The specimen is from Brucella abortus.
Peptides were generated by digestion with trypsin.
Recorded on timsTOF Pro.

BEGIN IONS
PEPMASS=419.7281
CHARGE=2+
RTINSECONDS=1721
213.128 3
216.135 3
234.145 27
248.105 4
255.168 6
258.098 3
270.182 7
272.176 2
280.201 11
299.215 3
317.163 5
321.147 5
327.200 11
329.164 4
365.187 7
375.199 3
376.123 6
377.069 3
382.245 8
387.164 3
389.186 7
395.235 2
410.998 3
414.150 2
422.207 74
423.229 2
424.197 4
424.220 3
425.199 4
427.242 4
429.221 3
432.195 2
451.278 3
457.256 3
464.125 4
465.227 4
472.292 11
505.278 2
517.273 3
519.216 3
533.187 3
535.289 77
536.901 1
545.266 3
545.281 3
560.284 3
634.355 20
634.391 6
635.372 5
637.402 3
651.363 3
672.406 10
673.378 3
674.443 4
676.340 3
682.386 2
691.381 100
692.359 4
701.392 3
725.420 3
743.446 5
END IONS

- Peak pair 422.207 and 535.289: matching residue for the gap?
  The separation is 113.082, consistent with leucine or isoleucine (L/I) at residue mass 113.084.

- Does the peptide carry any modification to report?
  No reportable modification.

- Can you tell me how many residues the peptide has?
  8 residues.

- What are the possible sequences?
  FGVIGMSK
How sure: high, 99%

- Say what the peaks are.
  y2: 234.145
y3: 365.187
y4: 422.207
y5: 535.289
y6: 634.355
y7: 691.381
y2-H2O: 216.135
y5-H2O: 517.273
y7-H2O: 673.378
internal-GVI: 270.182
internal-IGMS: 389.186

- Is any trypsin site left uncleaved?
  The peptide contains none.

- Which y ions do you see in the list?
  y2, y3, y4, y5, y6 and y7.

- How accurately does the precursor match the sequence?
  Against the calculated m/z of 419.7282, the error is -0.3 ppm.

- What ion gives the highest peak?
  You are looking at y7 at m/z 691.381, which corresponds to the last 7 residues (GVIGMSK), charge 1+.